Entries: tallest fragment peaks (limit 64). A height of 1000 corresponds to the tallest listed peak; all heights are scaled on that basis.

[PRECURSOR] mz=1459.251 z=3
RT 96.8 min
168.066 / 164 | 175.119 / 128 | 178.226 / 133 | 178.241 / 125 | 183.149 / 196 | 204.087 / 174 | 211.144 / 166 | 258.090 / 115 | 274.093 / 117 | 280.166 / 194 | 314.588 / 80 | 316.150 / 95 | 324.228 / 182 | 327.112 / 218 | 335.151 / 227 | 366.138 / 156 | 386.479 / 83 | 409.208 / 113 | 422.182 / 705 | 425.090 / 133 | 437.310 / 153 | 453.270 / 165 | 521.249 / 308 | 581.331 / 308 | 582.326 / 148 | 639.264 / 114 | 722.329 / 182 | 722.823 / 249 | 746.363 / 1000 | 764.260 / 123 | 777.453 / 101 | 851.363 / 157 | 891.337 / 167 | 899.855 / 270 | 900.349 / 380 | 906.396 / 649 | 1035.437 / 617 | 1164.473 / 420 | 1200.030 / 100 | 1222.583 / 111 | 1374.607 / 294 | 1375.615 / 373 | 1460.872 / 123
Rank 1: LIPLLEQPVT[Phospho]EDDS[Phospho]EEEFFDAPC[Carbamidomethyl]S[Phospho]PLEEC[Carbamidomethyl]PQVSC[Carbamidomethyl]R
Probability: 60%
Runners-up: none of these, 40%
Peaks accounted for: 175.119: y1; 335.151: y2; 422.182: y3; 521.249: y4; 746.363: y6; 906.396: y7; 1035.437: y8; 1164.473: y9; 1374.607: y11; 899.855: y14(2+); 324.228: b3; 437.310: b4; 316.150: y5-H2O(2+); 722.329: y12-H3PO4(2+); 891.337: y14-NH3(2+); 183.149: int IP-CO; 211.144: int IP; 258.090: int PC[Carbamidomethyl]; 425.090: int PC[Carbamidomethyl]S[Phospho]; 453.270: int PLLE; 581.331: int PLLEQ; 900.349: y14(2+) iso1; 1375.615: y11 iso1

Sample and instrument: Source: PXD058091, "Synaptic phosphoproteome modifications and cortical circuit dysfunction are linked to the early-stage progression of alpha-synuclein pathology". Derived from Mus musculus. Experimental condition: strain: C57; material: sensorimotor cortex homogenate; treatment: monomeric alpha-synuclein (control); time: 3 months post-injection; extract: phosphopeptide enrichment (PolyMAC). Enzyme used for proteolysis: trypsin. Fragmentation by HCD; spectra measured on Orbitrap Fusion Lumos.